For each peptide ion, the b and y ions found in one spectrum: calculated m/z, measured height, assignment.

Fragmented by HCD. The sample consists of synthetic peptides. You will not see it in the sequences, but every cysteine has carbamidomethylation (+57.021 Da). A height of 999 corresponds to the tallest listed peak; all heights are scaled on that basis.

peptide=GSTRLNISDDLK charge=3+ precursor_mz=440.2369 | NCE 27
* MZ=145.061|INT=120 (b2)
* MZ=147.113|INT=170 (y1)
* MZ=201.608|INT=20 (b4++)
* MZ=258.150|INT=20 (b5++)
* MZ=260.197|INT=440 (y2)
* MZ=289.145|INT=60 (y5++)
* MZ=315.172|INT=40 (b6++)
* MZ=345.687|INT=30 (y6++)
* MZ=371.714|INT=10 (b7++)
* MZ=375.224|INT=110 (y3)
* MZ=402.210|INT=70 (b4)
* MZ=415.230|INT=30 (b8++)
* MZ=490.251|INT=230 (y4)
* MZ=515.294|INT=60 (b5)
* MZ=537.301|INT=70 (y9++)
* MZ=577.283|INT=999 (y5)
* MZ=587.825|INT=709 (y10++)
* MZ=629.337|INT=539 (b6)
* MZ=631.341|INT=60 (y11++)
* MZ=690.367|INT=170 (y6)
* MZ=742.421|INT=70 (b7)
* MZ=804.410|INT=30 (y7)
* MZ=917.494|INT=30 (y8)

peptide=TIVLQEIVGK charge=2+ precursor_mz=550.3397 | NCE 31
* MZ=147.113|INT=40 (y1)
* MZ=204.134|INT=140 (y2)
* MZ=215.139|INT=779 (b2)
* MZ=303.203|INT=150 (y3)
* MZ=314.207|INT=200 (b3)
* MZ=393.740|INT=30 (y7++)
* MZ=416.287|INT=90 (y4)
* MZ=427.292|INT=20 (b4)
* MZ=443.274|INT=30 (y8++)
* MZ=545.329|INT=120 (y5)
* MZ=555.350|INT=50 (b5)
* MZ=673.388|INT=300 (y6)
* MZ=684.393|INT=20 (b6)
* MZ=786.472|INT=519 (y7)
* MZ=885.540|INT=999 (y8)

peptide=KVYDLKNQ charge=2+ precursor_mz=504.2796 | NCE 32
* MZ=147.076|INT=500 (y1)
* MZ=228.171|INT=318 (b2)
* MZ=261.119|INT=590 (y2)
* MZ=389.214|INT=500 (y3)
* MZ=391.234|INT=182 (b3)
* MZ=431.245|INT=136 (b7++)
* MZ=502.298|INT=454 (y4)
* MZ=506.261|INT=227 (b4)
* MZ=617.325|INT=409 (y5)
* MZ=619.345|INT=363 (b5)
* MZ=747.440|INT=272 (b6)
* MZ=780.389|INT=999 (y6)
* MZ=879.457|INT=454 (y7)

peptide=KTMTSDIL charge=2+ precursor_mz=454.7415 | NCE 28
* MZ=132.102|INT=799 (y1)
* MZ=230.150|INT=20 (b2)
* MZ=245.186|INT=70 (y2)
* MZ=332.652|INT=20 (b6++)
* MZ=361.190|INT=40 (b3)
* MZ=389.194|INT=20 (b7++)
* MZ=462.238|INT=40 (b4)
* MZ=549.270|INT=30 (b5)
* MZ=664.297|INT=999 (b6)
* MZ=777.381|INT=689 (b7)

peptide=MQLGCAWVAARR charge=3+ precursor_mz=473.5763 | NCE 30
* MZ=175.119|INT=80 (y1)
* MZ=260.106|INT=150 (b2)
* MZ=379.725|INT=20 (y6++)
* MZ=415.243|INT=40 (y7++)
* MZ=473.294|INT=40 (y4)
* MZ=495.259|INT=40 (y8++)
* MZ=523.769|INT=440 (y9++)
* MZ=572.363|INT=10 (y5)
* MZ=580.311|INT=999 (y10++)
* MZ=644.341|INT=300 (y11++)